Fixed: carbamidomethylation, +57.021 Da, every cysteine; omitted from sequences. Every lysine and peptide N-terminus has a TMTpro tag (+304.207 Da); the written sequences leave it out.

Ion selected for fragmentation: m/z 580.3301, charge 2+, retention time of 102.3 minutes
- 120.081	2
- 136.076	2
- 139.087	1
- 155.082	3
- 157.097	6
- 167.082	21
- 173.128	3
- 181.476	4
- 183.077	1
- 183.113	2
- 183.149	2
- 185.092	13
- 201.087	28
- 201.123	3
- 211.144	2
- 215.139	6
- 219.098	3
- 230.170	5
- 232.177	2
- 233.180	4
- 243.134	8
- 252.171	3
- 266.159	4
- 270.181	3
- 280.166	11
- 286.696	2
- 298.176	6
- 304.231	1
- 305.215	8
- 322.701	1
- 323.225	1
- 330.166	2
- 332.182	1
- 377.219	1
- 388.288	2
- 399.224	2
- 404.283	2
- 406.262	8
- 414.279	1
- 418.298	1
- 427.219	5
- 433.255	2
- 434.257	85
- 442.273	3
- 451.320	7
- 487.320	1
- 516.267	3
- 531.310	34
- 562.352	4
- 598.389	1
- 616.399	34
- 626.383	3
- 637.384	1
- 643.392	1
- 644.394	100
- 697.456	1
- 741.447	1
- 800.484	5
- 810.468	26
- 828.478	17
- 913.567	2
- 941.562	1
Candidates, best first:
* EPLPSLEA	98%
Modified residues: only the fixed ones; Theoretical neutral mass: 1158.6457 Da; Bonds covered: 6 of 7; Peptide ends: one end was not made by the enzyme
Annotated peaks: 157.097 [int(PS-CO)], 167.082 [int(PS-H2O)], 173.128 [int(SL-CO)], 183.113 [int(SL-H2O)], 183.149 [int(PL-CO)], 185.092 [int(PS)], 201.087 [y2-H2O], 201.123 [int(SL)], 211.144 [int(PL)], 215.139 [int(LE-CO)], 219.098 [y2], 243.134 [int(LE)], 280.166 [int(LPS-H2O)], 298.176 [int(LPS)], 305.215 [whole tag], 330.166 [int(SLE)], 332.182 [y3], 406.262 [a1], 427.219 [int(PSLE)], 434.257 [b1], 516.267 [y5], 531.310 [b2], 616.399 [a3], 626.383 [b3-H2O], 644.394 [b3], 741.447 [b4], 800.484 [a5], 810.468 [b5-H2O], 828.478 [b5], 913.567 [a6], 941.562 [b6]

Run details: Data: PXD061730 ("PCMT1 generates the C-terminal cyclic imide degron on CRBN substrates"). Species listed for the study: Homo sapiens and Mus musculus. Digestion enzyme: trypsin. Spectra from Orbitrap Eclipse, fragmentation method HCD.